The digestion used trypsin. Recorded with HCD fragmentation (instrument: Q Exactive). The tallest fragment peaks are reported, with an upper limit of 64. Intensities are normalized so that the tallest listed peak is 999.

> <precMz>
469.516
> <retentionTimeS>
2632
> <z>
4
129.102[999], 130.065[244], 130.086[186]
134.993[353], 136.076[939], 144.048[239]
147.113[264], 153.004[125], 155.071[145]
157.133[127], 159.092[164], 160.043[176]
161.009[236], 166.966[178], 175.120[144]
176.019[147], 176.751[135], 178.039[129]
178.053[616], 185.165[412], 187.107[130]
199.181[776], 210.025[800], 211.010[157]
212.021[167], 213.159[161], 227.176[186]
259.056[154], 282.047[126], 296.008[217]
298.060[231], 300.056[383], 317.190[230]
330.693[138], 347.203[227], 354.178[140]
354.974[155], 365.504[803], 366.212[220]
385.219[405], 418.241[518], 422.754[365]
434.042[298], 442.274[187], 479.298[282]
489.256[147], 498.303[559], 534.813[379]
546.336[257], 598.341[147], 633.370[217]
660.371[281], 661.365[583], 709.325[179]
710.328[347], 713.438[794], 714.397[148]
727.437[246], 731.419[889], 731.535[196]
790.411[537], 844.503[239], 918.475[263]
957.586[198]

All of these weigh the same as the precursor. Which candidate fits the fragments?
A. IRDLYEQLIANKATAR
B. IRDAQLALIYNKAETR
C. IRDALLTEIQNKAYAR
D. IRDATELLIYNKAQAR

The answer is A.

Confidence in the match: almost certain, 99%
Explained peaks: immonium Y at 136.076; y7 at 731.419; b5 at 661.365; b4 at 498.303; b6 at 790.411; y4 at 418.241; b3 at 385.219; y10-NH3²⁺ at 534.813; y8²⁺ at 422.754; y9²⁺ at 479.298; y6 at 660.371; b7 at 918.475; y5 at 546.336; y8 at 844.503; y3 at 347.203; y7²⁺ at 366.212; a5 at 633.370; y9 at 957.586; y7-NH3 at 714.397; y1 at 175.120; y6²⁺ at 330.693